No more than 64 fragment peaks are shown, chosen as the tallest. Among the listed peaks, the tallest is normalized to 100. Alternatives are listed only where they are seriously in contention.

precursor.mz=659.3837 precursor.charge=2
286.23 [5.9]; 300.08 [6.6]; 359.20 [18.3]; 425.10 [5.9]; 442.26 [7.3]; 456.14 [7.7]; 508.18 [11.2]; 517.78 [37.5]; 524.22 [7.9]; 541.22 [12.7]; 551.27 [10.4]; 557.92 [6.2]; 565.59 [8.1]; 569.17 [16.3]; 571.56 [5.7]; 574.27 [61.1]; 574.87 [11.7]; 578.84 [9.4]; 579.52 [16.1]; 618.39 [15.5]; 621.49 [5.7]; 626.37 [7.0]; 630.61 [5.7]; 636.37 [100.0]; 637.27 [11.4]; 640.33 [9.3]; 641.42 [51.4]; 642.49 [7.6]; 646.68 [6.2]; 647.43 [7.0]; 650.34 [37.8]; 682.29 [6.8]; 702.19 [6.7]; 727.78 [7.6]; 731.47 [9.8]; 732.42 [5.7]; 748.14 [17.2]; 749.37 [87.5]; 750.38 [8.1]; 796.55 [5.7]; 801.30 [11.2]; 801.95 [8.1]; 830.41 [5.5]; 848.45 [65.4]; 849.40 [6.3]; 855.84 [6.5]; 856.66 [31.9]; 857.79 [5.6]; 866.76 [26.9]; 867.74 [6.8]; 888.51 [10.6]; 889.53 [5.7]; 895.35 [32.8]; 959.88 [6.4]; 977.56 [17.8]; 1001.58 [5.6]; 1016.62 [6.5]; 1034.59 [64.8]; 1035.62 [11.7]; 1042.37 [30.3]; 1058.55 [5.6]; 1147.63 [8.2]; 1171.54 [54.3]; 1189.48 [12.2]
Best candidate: GLIGEVIGRFEK
Conf.: very high
Next best: none
Mods: none; Chemical formula: C60H100N16O17; Bond coverage: 10 of 11; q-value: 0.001; Protein: Nucleoside diphosphate kinase (Os10g0563700, A3C7D3); Protein positions: 18-29; Neutral mass: 1316.753 Da; Order not fixed by the main ion series: G1-L2
Peak assignments:
442.26	a5
517.78	y9 2+
541.22	a6
551.27	b6-H2O
569.17	b6
574.27	y10 2+
579.52	y4
618.39	y5-H2O
636.37	y5
637.27	y5 isotope
650.34	precursor-H2O 2+
682.29	b7
731.47	y6-H2O
749.37	y6
750.38	y6 isotope
830.41	y7-H2O
848.45	y7
849.40	y7 isotope
895.35	b9
977.56	y8
1016.62	y9-H2O
1034.59	y9
1035.62	y9 isotope
1042.37	b10
1147.63	y10
1171.54	b11

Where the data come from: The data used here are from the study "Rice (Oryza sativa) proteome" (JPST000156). The material is from Oryza sativa. Sample conditions: material: undifferentiated cultured cells; extract: tryptic digest; fraction: IEF fraction 4. The protease here was trypsin. Which instrument? LTQ Orbitrap. The fragment scans are low resolution (about ±0.5 m/z).